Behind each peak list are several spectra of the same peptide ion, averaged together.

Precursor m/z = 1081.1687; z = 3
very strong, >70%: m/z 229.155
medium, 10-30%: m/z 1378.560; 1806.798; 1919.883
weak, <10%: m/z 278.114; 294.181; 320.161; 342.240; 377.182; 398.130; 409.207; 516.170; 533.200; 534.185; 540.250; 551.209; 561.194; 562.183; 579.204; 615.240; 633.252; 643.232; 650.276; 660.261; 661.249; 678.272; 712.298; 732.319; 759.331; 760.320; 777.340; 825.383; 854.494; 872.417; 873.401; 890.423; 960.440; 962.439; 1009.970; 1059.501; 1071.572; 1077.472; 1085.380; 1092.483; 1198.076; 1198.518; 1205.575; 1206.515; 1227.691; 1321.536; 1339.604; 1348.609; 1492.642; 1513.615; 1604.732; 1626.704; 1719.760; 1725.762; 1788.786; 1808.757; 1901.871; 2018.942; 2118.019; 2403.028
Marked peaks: 294.181 = y_2 +FK, 409.207 = y_3 +D, 540.250 = y_4 +M, 712.298 = y_6 +GD, 825.383 = y_7 +L, 962.439 = y_8 +H, 1077.472 = y_9 +D, 1206.515 = y_10 +E, 1321.536 = y_11 +D, 1378.560 = y_12 +G, 1604.732 = y_14 +IL, 1719.760 = y_15 +D, 1806.798 = y_16 +S, 1919.883 = y_17 +L, 960.440 = y_17^2+, 2018.942 = y_18 +V, 1009.970 = y_18^2+, 2118.019 = y_19 +V, 1059.501 = y_19^2+, 1788.786 = y_16-H2O, 1901.871 = y_17-H2O
Matches:
1. M[+15.9949]GLVKEGDN[+0.9840]YVVLSDILGDEDHLGDMDFK, 99%
Chemical formula: C140H217N33O51S2
Theoretical neutral mass: 3240.4843 Da
Residues the ladder does not order: M1-Y10, G24-D25, F28-K29

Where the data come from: Species: Escherichia coli. Fragmentation used: HCD.